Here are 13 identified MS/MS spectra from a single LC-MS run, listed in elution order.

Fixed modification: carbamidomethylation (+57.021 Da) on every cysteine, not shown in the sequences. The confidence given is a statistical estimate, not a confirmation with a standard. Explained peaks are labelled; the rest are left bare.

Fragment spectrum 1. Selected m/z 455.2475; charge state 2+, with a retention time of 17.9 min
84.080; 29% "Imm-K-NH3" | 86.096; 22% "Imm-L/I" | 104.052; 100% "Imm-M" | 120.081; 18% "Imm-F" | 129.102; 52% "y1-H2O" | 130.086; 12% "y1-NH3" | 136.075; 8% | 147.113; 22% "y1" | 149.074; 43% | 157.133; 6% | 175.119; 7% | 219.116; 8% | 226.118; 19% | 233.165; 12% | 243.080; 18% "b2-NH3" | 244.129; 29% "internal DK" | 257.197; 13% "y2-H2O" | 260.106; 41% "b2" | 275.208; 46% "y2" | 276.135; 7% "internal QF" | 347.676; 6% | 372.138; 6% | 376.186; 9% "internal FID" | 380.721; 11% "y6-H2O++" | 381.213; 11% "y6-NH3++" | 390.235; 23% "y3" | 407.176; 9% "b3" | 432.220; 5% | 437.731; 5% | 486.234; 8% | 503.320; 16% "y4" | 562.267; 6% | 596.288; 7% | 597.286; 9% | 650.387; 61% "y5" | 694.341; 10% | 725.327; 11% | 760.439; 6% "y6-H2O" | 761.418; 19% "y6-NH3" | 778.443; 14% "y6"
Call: MQFIDKK, 0.99
Modifications: none | Formula: C41H68N10O11S | Residues the ladder does not order: none

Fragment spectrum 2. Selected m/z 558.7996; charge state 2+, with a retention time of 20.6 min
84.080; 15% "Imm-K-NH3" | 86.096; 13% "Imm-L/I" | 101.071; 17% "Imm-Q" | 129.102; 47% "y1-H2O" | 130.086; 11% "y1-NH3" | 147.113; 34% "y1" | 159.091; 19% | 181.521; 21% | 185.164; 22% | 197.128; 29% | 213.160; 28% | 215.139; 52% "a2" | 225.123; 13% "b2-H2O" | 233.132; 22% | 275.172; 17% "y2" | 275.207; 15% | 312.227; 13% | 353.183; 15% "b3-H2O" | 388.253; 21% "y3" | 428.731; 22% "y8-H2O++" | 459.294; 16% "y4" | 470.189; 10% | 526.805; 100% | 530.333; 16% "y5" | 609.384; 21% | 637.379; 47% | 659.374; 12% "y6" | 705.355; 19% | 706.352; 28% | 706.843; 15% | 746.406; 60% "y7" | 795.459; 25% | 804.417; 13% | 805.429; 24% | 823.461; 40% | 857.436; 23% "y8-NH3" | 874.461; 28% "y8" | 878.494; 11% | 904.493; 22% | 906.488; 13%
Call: EIQSEAALQK, 0.99
Modifications: none | Formula: C47H81N13O18 | Residues the ladder does not order: E1-I2

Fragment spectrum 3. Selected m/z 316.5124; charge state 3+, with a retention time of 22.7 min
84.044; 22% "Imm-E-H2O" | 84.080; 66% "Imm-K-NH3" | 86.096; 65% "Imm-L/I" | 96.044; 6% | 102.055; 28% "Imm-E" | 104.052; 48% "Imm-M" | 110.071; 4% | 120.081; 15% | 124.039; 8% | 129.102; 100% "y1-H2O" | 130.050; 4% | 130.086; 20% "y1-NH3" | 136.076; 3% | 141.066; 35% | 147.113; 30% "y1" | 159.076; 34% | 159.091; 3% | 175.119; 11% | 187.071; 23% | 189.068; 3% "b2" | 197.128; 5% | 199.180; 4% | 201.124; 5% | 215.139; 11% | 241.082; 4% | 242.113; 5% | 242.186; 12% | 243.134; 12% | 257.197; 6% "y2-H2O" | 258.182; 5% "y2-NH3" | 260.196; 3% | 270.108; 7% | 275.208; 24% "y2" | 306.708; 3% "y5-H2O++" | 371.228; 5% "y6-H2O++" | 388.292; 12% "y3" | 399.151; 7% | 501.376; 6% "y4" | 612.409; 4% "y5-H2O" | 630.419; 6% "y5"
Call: MGEELLKK, 0.99
Modifications: none | Formula: C41H74N10O13S | Residues the ladder does not order: M1-G2

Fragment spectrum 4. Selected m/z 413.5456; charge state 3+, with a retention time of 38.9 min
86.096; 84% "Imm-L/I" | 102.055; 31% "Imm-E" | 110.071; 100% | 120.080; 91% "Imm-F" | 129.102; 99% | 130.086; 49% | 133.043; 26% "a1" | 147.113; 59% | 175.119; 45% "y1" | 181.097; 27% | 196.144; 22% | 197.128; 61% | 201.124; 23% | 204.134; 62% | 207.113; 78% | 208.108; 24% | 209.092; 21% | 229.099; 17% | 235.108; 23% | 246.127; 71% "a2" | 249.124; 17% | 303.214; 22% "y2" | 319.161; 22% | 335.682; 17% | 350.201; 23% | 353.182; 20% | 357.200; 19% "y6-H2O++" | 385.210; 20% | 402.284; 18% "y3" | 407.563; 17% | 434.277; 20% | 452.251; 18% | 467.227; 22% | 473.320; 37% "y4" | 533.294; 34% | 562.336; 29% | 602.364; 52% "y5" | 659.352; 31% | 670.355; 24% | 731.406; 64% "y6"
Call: CLSFEEAVKR, 0.99
Modifications: only the fixed ones | Formula: C53H87N15O17S | Residues the ladder does not order: C1-F4

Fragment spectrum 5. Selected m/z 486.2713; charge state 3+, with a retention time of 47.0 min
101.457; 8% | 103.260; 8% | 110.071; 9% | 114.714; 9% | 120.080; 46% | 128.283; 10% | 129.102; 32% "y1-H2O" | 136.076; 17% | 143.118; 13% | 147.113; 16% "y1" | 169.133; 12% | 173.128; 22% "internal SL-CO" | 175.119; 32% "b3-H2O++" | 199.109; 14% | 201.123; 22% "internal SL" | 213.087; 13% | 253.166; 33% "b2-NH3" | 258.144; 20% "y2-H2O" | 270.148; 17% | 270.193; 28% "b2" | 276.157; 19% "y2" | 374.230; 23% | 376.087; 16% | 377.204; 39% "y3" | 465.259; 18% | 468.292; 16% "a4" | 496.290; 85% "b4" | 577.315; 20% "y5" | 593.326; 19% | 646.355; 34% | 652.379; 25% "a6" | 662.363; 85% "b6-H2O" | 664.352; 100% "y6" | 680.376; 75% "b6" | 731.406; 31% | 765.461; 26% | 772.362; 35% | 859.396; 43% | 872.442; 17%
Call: LRPEPSLSSLTEK, 0.99
Modifications: none | Formula: C63H109N17O22 | Residues the ladder does not order: L1-R2, P3-E4, P5-S6, S9-L10

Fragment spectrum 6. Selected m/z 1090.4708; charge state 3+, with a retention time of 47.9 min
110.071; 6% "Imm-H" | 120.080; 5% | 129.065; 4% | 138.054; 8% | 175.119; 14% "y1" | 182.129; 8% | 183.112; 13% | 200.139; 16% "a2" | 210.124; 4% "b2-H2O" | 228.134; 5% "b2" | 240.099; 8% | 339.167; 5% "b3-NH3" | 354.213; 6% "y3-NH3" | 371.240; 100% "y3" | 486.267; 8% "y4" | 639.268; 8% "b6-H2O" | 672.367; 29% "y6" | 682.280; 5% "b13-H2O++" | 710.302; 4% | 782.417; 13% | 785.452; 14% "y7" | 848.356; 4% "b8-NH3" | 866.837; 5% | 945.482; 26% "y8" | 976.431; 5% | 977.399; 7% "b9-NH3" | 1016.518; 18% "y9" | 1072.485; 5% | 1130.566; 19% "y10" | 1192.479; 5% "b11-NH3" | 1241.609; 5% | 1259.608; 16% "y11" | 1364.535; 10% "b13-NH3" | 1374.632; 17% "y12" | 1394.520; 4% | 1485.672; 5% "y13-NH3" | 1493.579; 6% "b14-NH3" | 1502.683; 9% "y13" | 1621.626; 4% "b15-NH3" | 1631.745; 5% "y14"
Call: QVQGEDAHETNGDEQEQDENACISVDPVR, 0.90
Modifications: only the fixed ones | Formula: C129H201N41O57S | Residues the ladder does not order: Q1-V2, Q3-Q15, S24-V25, P27-V28

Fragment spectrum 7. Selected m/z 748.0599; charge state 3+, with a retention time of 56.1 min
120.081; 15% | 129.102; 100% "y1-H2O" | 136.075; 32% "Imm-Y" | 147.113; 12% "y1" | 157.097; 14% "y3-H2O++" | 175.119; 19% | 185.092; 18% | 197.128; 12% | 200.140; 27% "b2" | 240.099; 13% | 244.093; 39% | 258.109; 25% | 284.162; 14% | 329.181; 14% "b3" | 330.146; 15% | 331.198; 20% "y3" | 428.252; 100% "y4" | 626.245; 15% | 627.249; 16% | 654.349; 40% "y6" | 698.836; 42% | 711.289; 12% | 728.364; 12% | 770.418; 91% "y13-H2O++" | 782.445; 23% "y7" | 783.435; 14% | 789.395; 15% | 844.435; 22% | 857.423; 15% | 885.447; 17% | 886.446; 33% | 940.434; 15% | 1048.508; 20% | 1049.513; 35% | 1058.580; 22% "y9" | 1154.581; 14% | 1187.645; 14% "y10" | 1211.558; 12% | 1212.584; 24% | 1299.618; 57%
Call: AKEQVEELQEYIKPEPPSK, 0.99
Modifications: none | Formula: C100H160N24O34 | Residues the ladder does not order: A1-K2, Q4-Q9, Y11-I12, P14-E15, P17-S18

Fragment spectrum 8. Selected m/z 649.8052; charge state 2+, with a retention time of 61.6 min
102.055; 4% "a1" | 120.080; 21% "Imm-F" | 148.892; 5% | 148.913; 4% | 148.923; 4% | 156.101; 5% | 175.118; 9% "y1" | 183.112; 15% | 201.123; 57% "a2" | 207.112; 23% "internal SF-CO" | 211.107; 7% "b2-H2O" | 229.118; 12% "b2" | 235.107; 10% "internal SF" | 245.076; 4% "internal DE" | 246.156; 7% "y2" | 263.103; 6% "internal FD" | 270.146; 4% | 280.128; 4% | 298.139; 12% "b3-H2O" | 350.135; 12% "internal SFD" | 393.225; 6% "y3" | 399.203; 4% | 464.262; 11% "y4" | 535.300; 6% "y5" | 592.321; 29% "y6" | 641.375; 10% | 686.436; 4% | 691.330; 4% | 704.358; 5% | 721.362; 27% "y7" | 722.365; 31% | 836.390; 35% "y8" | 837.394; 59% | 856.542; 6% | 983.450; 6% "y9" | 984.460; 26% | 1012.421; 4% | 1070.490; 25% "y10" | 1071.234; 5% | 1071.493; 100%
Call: EVSFDEGAAFAR, 0.99
Modifications: none | Formula: C57H83N15O20 | Residues the ladder does not order: E1-V2

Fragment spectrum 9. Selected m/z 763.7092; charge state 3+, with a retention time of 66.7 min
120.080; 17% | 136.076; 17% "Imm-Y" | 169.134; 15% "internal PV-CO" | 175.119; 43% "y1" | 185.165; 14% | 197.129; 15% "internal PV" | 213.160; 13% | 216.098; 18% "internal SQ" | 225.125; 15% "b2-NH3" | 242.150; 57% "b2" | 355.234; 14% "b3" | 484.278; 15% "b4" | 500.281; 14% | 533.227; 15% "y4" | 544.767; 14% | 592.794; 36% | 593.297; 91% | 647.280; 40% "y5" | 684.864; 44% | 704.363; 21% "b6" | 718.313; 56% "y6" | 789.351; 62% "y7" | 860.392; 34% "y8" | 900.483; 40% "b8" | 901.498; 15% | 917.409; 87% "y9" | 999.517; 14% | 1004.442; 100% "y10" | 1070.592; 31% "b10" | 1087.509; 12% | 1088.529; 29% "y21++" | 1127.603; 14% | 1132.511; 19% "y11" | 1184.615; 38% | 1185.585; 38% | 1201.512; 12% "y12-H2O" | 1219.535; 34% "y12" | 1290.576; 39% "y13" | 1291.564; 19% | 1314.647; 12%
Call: IQLEYGPVVASQSGAAANNEDR, 0.99
Modifications: none | Formula: C96H153N29O36 | Residues the ladder does not order: Y5-G6, P7-V8, N19-D21

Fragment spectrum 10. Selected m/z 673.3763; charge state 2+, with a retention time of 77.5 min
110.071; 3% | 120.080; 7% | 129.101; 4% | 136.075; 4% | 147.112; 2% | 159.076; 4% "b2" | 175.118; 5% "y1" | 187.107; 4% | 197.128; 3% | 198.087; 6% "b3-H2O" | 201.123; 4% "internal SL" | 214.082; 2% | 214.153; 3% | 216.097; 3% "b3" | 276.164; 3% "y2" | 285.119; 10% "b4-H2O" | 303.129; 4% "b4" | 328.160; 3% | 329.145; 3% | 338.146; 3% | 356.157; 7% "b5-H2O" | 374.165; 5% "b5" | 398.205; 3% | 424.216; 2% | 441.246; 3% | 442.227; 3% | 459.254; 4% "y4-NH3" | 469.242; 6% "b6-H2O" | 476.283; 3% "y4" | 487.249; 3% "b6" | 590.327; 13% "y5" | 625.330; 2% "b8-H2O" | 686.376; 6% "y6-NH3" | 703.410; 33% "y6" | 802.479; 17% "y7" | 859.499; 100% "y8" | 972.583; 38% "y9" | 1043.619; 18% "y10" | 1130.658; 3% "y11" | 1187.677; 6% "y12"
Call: ASGSALGVLNSLTR, 0.99
Modifications: none | Formula: C56H100N18O20 | Residues the ladder does not order: A1-S2, S11-L12

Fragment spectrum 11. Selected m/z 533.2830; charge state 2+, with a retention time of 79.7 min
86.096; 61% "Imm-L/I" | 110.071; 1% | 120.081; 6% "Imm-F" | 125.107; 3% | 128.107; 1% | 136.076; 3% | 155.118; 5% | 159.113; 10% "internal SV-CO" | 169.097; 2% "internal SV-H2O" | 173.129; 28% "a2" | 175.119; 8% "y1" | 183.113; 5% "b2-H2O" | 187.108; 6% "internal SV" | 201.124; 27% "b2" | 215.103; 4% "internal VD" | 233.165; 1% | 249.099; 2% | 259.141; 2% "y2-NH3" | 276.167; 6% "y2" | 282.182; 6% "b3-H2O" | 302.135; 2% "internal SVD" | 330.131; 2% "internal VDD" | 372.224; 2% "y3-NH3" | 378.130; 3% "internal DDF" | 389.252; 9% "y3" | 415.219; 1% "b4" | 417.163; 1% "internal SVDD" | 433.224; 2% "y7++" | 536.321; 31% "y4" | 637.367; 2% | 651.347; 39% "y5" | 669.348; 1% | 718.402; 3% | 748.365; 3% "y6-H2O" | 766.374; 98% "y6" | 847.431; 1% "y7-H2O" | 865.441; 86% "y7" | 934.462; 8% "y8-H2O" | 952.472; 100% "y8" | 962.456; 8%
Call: LSVDDFLTR, 0.99
Modifications: none | Formula: C47H76N12O16 | Residues the ladder does not order: none

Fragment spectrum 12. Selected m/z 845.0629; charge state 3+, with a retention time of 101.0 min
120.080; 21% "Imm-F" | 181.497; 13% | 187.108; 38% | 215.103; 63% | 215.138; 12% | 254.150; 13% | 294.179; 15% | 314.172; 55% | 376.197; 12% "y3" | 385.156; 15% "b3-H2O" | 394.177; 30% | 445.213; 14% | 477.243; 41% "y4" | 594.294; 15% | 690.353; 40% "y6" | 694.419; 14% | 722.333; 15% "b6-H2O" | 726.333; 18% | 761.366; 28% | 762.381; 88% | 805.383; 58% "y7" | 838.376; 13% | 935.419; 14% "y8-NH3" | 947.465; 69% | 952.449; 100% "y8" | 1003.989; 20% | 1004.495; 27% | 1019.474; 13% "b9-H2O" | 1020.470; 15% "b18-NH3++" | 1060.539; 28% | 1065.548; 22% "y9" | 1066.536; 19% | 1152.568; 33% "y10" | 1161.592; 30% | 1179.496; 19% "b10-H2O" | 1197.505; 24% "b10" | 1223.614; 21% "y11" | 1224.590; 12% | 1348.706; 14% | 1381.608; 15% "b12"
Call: ECLLSHPEACLASLFDNVTSNR, 0.90
Modifications: only the fixed ones | Formula: C106H169N31O37S2 | Residues the ladder does not order: E1-C10, N17-V18, S20-R22

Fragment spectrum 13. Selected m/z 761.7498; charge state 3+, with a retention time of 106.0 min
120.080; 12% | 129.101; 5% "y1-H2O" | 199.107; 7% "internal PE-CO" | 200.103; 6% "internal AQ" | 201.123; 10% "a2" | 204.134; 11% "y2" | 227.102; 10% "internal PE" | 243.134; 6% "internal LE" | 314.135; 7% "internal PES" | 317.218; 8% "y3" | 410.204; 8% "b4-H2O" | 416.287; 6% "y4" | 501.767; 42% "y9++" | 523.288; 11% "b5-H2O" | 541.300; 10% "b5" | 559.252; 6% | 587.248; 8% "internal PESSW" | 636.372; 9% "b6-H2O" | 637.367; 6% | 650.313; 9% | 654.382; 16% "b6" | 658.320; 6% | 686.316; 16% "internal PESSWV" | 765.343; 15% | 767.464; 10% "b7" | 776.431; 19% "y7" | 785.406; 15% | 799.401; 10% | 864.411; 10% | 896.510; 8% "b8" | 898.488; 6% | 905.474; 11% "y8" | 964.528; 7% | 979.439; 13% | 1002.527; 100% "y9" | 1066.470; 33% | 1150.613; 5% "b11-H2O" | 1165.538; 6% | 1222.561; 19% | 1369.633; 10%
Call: EVAQLLLEQSGIPESSWVIGK, 0.99
Modifications: none | Formula: C103H167N25O33 | Residues the ladder does not order: E1-L5, Q9-I12, S15-W17, G20-K21
Likely interfering peptide: ISSTELATIFGVSDVDSETWK/3 at m/z 762.38, with y5 = 650.313, y6 = 765.343, y7 = 864.411, y8 = 979.439, y9 = 1066.470, y10 = 1165.538, y11 = 1222.561, y12 = 1369.633

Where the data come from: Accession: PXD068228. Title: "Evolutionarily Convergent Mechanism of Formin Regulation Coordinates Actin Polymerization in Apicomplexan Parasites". The sample analysed here came from Toxoplasma gondii ME49. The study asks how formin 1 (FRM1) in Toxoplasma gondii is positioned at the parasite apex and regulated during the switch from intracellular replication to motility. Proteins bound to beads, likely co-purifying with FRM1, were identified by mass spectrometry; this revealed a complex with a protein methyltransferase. The sample: strain: ME49; extract: in-gel tryptic digest. Peptides were generated by digestion with trypsin. Data acquired on Orbitrap Eclipse.